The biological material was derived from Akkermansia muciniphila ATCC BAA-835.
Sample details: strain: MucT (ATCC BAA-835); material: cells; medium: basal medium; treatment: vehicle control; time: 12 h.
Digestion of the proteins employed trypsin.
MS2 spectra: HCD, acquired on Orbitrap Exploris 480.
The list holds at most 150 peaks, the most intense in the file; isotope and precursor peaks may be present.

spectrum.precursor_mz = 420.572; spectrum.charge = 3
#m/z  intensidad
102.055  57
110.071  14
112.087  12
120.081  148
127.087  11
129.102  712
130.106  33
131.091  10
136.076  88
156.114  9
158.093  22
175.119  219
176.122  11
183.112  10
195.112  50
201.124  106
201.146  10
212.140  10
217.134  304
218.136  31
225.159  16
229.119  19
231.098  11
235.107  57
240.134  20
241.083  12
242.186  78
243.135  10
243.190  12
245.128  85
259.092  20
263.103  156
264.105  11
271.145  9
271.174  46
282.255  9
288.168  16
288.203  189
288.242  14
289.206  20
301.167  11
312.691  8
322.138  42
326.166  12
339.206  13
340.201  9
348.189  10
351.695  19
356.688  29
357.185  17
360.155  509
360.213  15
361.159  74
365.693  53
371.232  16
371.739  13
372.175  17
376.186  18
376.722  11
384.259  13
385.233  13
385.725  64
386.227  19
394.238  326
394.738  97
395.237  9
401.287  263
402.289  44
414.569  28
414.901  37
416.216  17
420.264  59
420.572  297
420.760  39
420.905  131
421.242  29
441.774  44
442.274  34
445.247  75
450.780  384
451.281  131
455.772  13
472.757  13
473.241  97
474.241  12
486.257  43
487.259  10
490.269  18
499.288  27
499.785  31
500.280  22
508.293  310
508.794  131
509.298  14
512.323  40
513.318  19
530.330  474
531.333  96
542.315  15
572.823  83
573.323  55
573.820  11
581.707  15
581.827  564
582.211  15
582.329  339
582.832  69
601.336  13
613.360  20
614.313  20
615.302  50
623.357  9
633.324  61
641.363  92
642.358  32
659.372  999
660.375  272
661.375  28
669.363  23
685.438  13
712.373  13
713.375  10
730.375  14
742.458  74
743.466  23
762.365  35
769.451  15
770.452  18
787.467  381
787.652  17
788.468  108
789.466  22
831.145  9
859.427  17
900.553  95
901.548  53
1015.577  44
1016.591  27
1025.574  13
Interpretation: PFDLKEEILR
Posterior probability: 99%
Share of listed intensity explained: 82%; Cleavages seen: 9 of 9; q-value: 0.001; Species: Akkermansia muciniphila; Precursor neutral mass: 1258.694 Da; Specificity: one end was not made by the enzyme
Fragment ions:
- 102.055: immonium E
- 112.087: immonium R-NH3
- 120.081: immonium F
- 158.093: y1-NH3
- 175.119: y1
- 176.122: y1 isotope
- 201.124: internal DL-CO
- 201.146: y3++
- 217.134: a2
- 218.136: a2 isotope
- 229.119: internal DL
- 231.098: internal EE-CO
- 235.107: internal FD-CO
- 241.083: internal EE-H2O
- 242.186: internal LK
- 243.135: internal EI
- 243.190: internal LK isotope
- 245.128: b2
- 259.092: internal EE
- 263.103: internal FD
- 264.105: internal FD isotope
- 271.174: y2-NH3
- 288.203: y2
- 289.206: y2 isotope
- 301.167: b5++
- 356.688: b6-H2O++
- 360.155: b3
- 361.159: b3 isotope
- 365.693: b6++
- 371.232: internal LKE
- 372.175: internal EEI
- 376.186: internal FDL
- 384.259: y3-NH3
- 385.233: y6-H2O++
- 385.725: y6-NH3++
- 386.227: y6-NH3++ isotope
- 394.238: y6++
- 394.738: y6++ isotope
- 395.237: y6++ 2nd isotope
- 401.287: y3
- 402.289: y3 isotope
- 414.569: prec-H2O+++
- 414.901: prec-H2O+++ isotope
- 420.572: prec+++
- 420.905: prec+++ isotope
- 421.242: prec+++ 2nd isotope
- 441.774: y7-H2O++
- 442.274: y7-H2O++ isotope
- 445.247: a4
- 450.780: y7++
- 451.281: y7++ isotope
- 473.241: b4
- 474.241: b4 isotope
- 486.257: internal DLKE
- 487.259: internal DLKE isotope
- 499.288: y8-H2O++
- 499.785: y8-NH3++
- 508.293: y8++
- 508.794: y8++ isotope
- 509.298: y8++ 2nd isotope
- 512.323: y4-H2O
- 530.330: y4
- 531.333: y4 isotope
- 572.823: y9-H2O++
- 573.323: y9-H2O++ isotope
- 573.820: y9-H2O++ 2nd isotope
- 581.827: y9++
- 582.329: y9++ isotope
- 582.832: y9++ 2nd isotope
- 601.336: b5
- 641.363: y5-H2O
- 659.372: y5
- 660.375: y5 isotope
- 661.375: y5 2nd isotope
- 712.373: b6-H2O
- 713.375: b6-H2O isotope
- 730.375: b6
- 769.451: y6-H2O
- 787.467: y6
- 788.468: y6 isotope
- 789.466: y6 2nd isotope
- 859.427: b7
- 900.553: y7
- 1015.577: y8